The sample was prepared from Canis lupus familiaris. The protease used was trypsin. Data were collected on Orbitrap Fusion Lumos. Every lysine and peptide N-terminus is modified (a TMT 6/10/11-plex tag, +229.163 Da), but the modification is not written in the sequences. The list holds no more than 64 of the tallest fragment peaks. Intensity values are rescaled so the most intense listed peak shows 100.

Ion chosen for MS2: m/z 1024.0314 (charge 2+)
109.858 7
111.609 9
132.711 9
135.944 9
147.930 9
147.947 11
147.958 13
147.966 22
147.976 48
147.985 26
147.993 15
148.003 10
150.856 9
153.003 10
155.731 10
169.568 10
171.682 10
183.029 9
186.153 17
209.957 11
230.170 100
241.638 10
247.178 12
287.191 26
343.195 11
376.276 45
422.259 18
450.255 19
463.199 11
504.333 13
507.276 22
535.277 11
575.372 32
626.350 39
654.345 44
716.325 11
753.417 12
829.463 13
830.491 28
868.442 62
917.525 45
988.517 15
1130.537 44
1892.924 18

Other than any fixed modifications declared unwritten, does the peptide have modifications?
None.

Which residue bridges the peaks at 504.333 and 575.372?
The spacing of 71.039 matches alanine (A), whose residue mass is 71.037.

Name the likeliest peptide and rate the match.
GYGFVDFDSPSAAQK - secure

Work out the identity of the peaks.
230.170 is tag ion, 287.191 is b1, 376.276 is y1, 422.259 is a2, 450.255 is b2, 504.333 is y2, 507.276 is b3, 575.372 is y3, 626.350 is a4, 654.345 is b4, 753.417 is b5, 830.491 is y6, 868.442 is b6, 917.525 is y7, 1130.537 is b8